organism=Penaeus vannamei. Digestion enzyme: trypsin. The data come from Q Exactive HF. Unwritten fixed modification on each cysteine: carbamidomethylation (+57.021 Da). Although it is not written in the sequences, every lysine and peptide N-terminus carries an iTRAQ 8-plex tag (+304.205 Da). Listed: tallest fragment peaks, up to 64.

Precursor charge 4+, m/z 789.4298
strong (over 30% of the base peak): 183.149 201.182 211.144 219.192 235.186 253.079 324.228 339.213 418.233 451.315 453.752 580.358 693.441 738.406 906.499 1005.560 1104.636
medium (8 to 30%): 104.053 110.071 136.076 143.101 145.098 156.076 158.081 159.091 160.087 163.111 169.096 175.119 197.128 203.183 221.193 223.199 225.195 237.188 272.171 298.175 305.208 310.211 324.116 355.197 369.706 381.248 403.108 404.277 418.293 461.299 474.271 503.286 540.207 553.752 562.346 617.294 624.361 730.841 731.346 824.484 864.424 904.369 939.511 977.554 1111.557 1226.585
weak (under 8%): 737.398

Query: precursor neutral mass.
The expression (m/z − 1.00728) × 4 evaluates to 3153.690 Da.

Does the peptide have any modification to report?
Yes. Reportable: deamidation on N17 and deamidation on N20.

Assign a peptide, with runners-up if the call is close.
VGYNPAVVPIIPISGFN(deam)GDN(deam)MLEK 95%

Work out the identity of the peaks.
{"451.315": "y1", "580.358": "y2", "693.441": "y3", "824.484": "y4", "939.511": "y5", "1111.557": "y7", "1226.585": "y8", "864.424": "y13^2+", "404.277": "b1", "461.299": "b2", "624.361": "b3", "738.406": "b4", "906.499": "b6", "1005.560": "b7", "1104.636": "b8", "562.346": "y2-H2O", "298.175": "internal PIS", "310.211": "internal VPI", "324.228": "internal PII", "355.197": "internal PISG", "403.108": "internal N(deam)GDN(deam)", "617.294": "internal PISGFN(deam)", "104.053": "immonium M", "136.076": "immonium Y"}

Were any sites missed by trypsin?
None.

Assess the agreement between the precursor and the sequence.
The mass error is +0.6 ppm, as the calculated m/z is 789.4293.

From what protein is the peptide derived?
Elongation factor 1-alpha (EF1A, E3T0W9), residues 181 to 204 (not unique: other genes encoding it, 1).